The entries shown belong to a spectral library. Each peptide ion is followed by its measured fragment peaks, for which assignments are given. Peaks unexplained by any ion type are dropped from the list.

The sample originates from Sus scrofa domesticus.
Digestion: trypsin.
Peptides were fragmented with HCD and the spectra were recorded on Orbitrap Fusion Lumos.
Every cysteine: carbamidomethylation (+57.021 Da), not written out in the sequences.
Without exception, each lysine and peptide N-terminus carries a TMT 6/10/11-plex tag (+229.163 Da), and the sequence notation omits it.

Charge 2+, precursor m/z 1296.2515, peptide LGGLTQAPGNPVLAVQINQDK
155.08 44 int(PG)
169.13 100 int(PV-CO)
197.13 81 int(PV)
228.13 49 int(VQ)
230.11 33 int(TQ)
230.17 999 tag ion
269.12 207 int(PGN)
299.17 40 int(AVQ)
310.21 115 int(PVL)
315.26 155 a1
340.16 49 int(APGN)
343.25 169 b1
366.18 82 int(PGNP)
376.28 455 y1
381.25 118 int(PVLA)
400.28 135 b2
429.30 70 a3
457.30 341 b3
465.25 92 int(PGNPV)
480.32 53 int(PVLAV)
491.30 74 y2
542.39 239 a4
570.38 288 b4
619.36 89 y3
643.43 105 a5
653.42 81 b5-H2O
671.43 217 b5
733.40 166 y4
771.49 239 a6
781.48 132 b6-H2O
799.49 597 b6
842.53 84 a7
846.49 109 y5
870.52 325 b7
957.52 50 y6-NH3
974.55 58 y6
1073.61 43 y7
1110.65 37 a10
1138.64 157 b10
1144.65 37 y8
Assignment confidence: very strong

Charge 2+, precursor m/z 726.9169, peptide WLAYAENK
136.08 84 Y immonium
230.17 999 tag ion
358.27 79 y1-H2O
376.28 274 y1
388.25 87 a1
416.25 163 b1
490.32 64 y2
529.33 115 b2
600.37 101 b3
673.37 95 y4-NH3
690.40 58 y4
763.43 61 b4
853.46 75 y5
924.50 51 y6
Assignment confidence: very strong

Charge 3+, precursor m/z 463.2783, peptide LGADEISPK
201.12 13 int(IS)
230.17 358 tag ion
237.17 213 y2++
245.08 18 int(DE)
280.68 10 y3++
315.26 61 a1
343.25 94 b1
359.25 14 y1-NH3
376.28 560 y1
400.28 118 b2
443.32 58 a3
471.31 134 b3
473.33 567 y2
542.35 24 y3-H2O
560.36 154 y3
586.34 999 b4
687.39 292 a5
715.38 568 b5
800.47 28 a6
828.47 24 b6
Assignment confidence: very strong

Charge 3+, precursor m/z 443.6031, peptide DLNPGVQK
155.08 62 int(PG)
230.17 395 tag ion
244.16 22 y2-NH3++
254.15 14 int(PGV)
345.20 393 b1
376.28 353 y1
430.29 133 a2
458.28 351 b2
486.32 54 y2-H2O
487.31 219 y2-NH3
504.33 361 y2
544.33 185 a3
555.30 36 b3-NH3
572.32 999 b3
586.37 17 y3-NH3
603.40 86 y3
643.40 19 y4-NH3
660.42 75 y4
669.38 67 b4
698.40 32 a5
709.37 36 b5-NH3
726.40 179 b5
Assignment confidence: very strong